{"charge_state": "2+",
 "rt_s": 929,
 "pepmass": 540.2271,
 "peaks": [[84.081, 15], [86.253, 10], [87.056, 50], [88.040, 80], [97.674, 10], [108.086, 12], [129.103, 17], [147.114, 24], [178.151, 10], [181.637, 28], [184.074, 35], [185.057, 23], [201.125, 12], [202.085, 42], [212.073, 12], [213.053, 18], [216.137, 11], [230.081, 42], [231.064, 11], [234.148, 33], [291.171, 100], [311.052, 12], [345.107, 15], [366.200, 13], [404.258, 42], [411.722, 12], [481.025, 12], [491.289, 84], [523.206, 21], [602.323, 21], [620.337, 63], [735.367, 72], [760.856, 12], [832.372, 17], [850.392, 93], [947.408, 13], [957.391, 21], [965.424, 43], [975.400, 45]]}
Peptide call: NDDDESLGSK
Estimated confidence: very strong, 99%
Modified residues: none | Elemental formula: C41H66N12O22 | Calculated monoisotopic mass: 1078.4415 Da | Mass error: -1.7 ppm | Matched intensity: 77% | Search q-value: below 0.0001 | Order not shown by the fragments: none
Annotated peaks:
imm K-NH3 84.081
a1 87.056
imm D 88.040
y1-H2O 129.103
y1 147.114
internal-SL 201.125
a2 202.085
b2-H2O 212.073
b2-NH3 213.053
y2-H2O 216.137
b2 230.081
internal-DD 231.064
y2 234.148
y3 291.171
b3 345.107
y4 404.258
y5 491.289
y6-H2O 602.323
y6 620.337
y7 735.367
y8-H2O 832.372
y8 850.392
y9-H2O 947.408
y9 965.424

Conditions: The biological material was derived from Arabidopsis thaliana. Recorded for this sample: genotype: DCS2 overexpression (YFP tag); treatment: immunoprecipitation bait DCS2 (YFP tag). enzyme=trypsin. Setup: Orbitrap Fusion, HCD.